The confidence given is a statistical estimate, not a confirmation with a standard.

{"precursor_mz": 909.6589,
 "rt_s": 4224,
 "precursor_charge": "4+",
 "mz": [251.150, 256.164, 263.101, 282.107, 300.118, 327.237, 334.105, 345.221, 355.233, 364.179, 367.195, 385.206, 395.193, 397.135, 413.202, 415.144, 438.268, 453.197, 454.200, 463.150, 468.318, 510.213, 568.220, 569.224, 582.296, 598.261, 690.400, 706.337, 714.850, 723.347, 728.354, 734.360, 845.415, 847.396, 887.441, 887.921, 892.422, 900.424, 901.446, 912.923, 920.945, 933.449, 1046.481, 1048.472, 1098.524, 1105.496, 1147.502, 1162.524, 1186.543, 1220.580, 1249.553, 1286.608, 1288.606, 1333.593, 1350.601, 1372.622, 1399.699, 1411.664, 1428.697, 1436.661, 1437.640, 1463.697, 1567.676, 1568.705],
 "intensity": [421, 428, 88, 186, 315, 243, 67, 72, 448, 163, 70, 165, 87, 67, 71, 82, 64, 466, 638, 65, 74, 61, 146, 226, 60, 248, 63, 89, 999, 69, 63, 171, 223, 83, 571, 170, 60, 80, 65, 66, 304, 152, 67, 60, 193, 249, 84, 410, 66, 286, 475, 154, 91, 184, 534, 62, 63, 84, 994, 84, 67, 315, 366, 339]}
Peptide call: DFTKPQQC(pam)GAGEM(ox)AEDPDSIPSTQQPHAAHNQL 35%
Peaks accounted for: [(714.850, "y13 2+"), (1428.697, "y13"), (887.441, "y8"), (300.118, "internal PDS"), (920.945, "y17 2+"), (845.415, "b7"), (282.107, "internal PDS-H2O"), (1333.593, "b12"), (385.206, "internal SIPS"), (706.337, "y13-NH3 2+"), (263.101, "b2"), (1147.502, "b10"), (1411.664, "y13-NH3"), (415.144, "internal DPDS"), (413.202, "internal PDSI"), (334.105, "internal GEM(ox)"), (1186.543, "b11-H2O"), (463.150, "internal M(ox)AED"), (582.296, "y5")]

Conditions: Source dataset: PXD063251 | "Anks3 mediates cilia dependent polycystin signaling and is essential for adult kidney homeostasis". In terms of species, the sample is from Mus musculus. The sample: strain: Pkd1 flox/flox; Pax8rtTA; TetOCre; material: primary kidney cell culture; extract: anti-Anks3 immunoprecipitate, 75 kDa gel band. Enzyme used for proteolysis: trypsin. Instrument for these spectra: Q Exactive Plus.